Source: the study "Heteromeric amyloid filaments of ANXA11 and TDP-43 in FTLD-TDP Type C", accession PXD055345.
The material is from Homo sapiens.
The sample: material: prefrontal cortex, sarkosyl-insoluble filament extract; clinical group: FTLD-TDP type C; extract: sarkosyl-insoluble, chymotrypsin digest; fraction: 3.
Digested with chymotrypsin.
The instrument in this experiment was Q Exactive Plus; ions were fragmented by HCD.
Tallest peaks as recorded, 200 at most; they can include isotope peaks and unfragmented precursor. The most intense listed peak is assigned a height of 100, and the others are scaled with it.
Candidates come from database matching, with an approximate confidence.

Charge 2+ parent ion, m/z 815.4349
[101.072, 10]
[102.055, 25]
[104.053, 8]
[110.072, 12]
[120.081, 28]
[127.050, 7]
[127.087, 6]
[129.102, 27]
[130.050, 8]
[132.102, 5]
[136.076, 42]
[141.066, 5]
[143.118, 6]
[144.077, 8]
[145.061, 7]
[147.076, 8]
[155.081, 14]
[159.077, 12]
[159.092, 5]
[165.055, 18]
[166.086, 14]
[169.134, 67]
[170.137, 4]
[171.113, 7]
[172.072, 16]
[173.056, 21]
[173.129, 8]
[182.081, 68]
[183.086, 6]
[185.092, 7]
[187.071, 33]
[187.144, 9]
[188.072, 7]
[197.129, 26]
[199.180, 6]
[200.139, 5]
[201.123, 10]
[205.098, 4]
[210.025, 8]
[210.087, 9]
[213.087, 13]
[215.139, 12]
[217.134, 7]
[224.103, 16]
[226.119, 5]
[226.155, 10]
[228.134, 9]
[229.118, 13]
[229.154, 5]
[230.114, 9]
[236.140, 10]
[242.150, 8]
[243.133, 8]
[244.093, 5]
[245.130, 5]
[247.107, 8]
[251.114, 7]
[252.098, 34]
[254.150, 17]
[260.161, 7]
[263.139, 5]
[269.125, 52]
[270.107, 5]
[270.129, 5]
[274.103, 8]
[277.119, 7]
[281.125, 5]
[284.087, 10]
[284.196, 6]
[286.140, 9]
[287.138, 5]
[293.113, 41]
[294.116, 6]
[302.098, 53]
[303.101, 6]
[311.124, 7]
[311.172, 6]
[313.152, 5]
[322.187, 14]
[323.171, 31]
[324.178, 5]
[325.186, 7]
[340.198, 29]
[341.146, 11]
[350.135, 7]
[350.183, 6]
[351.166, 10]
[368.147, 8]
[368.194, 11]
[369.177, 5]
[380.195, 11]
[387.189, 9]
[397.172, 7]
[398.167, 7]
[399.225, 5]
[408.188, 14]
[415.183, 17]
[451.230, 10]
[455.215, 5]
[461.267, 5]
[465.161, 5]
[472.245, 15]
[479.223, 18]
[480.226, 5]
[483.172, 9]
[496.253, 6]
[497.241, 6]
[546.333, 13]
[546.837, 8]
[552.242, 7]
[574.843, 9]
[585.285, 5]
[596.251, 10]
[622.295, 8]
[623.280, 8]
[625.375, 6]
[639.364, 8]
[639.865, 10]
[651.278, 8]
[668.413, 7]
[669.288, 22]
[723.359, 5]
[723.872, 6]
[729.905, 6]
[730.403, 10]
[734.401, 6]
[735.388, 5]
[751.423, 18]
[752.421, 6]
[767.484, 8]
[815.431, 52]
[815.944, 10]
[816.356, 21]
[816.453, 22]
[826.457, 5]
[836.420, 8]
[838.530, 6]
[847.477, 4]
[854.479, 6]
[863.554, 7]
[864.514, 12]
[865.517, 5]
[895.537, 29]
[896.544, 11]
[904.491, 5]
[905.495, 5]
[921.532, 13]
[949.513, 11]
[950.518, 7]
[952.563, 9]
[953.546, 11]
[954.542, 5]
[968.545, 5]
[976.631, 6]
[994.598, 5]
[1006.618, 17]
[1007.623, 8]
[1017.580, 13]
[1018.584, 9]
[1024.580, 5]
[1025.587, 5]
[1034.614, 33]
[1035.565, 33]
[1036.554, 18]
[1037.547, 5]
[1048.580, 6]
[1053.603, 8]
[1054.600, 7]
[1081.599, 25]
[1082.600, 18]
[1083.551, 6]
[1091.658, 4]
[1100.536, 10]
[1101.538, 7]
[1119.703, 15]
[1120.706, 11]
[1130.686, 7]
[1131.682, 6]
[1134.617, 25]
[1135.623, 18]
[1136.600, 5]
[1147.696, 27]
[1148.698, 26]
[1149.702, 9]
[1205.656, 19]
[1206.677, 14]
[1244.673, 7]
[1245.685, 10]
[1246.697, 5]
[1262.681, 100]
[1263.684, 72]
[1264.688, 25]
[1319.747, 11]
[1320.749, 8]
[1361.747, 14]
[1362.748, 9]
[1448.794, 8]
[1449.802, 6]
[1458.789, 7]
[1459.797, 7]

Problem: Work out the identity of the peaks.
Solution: 182.081 y1 | 311.124 y2 | 368.147 y3 | 483.172 y4 | 596.251 y5 | 1134.617 y10 | 1205.656 y11 | 1262.681 y12 | 1361.747 y13 | 1458.789 y14 | 729.905 y14 2+ | 172.072 b2 | 269.125 b3 | 368.194 b4 | 496.253 b6 | 751.423 b8 | 864.514 b9 | 921.532 b10 | 461.267 b10 2+ | 1034.614 b11 | 1147.696 b12 | 1319.747 b14 | 1448.794 b15 | 293.113 y2-H2O | 350.135 y3-H2O | 465.161 y4-H2O | 1244.673 y12-H2O | 251.114 b3-H2O | 252.098 b3-NH3 | 350.183 b4-H2O | 351.166 b4-NH3 | 408.188 b5-NH3 | 479.223 b6-NH3 | 734.401 b8-NH3 | 847.477 b9-NH3 | 904.491 b10-NH3 | 1017.580 b11-NH3 | 1130.686 b12-NH3 | 1245.685 b13-NH3 | 144.077 a2 | 340.198 a4 | 1006.618 a11 | 1119.703 a12 | 815.431 precursor 2+ | 127.087 int GP-CO | 143.118 int AV-CO | 145.061 int DG-CO | 155.081 int GP | 159.077 int GE-CO | 169.134 int PV-CO | 171.113 int AV | 173.056 int DG | 187.071 int GE | 197.129 int PV | 201.123 int ID-CO | 228.134 int VGA | 229.118 int ID | 254.150 int GPV | 284.087 int DGE-H2O | 284.196 int IGI | 286.140 int IDG | 302.098 int DGE | 311.172 int GPVG | 325.186 int PVGA | 399.225 int GIID | 415.183 int IDGE | 102.055 Imm-E | 136.076 Imm-Y | 170.137 int PV-CO iso1 | 183.086 y1 iso1 | 270.129 b3 iso1 | 294.116 y2-H2O iso1 | 303.101 int DGE iso1 | 480.226 b6-NH3 iso1 | 730.403 y14 2+ iso1 | 752.421 b8 iso1 | 865.517 b9 iso1 | 905.495 b10-NH3 iso1 | 1007.623 a11 iso1 | 1018.584 b11-NH3 iso1 | 1120.706 a12 iso1 | 1131.682 b12-NH3 iso1 | 1135.623 y10 iso1 | 1148.698 b12 iso1 | 1149.702 b12 iso2 | 1246.697 b13-NH3 iso1 | 1263.684 y12 iso1 | 1264.688 y12 iso2 | 1320.749 b14 iso1 | 1362.748 y13 iso1 | 1449.802 b15 iso1 | 1459.797 y14 iso1

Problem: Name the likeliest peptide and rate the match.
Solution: NGPVGAVRIGIIDGEY, 99%

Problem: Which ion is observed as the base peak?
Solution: At m/z 1262.681 the ion is y12, which denotes the last 12 residues (GAVRIGIIDGEY), charge 1+.

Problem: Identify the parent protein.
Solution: Polyribonucleotide nucleotidyltransferase 1, mitochondrial (PNPT1, Q8TCS8), residues 185 to 200.

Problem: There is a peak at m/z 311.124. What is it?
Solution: What appears at m/z 311.124 is y2, namely the last 2 residues (EY), charge 1+.

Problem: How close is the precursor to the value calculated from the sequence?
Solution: The deviation from the calculated m/z of 815.4334 is +1.9 ppm.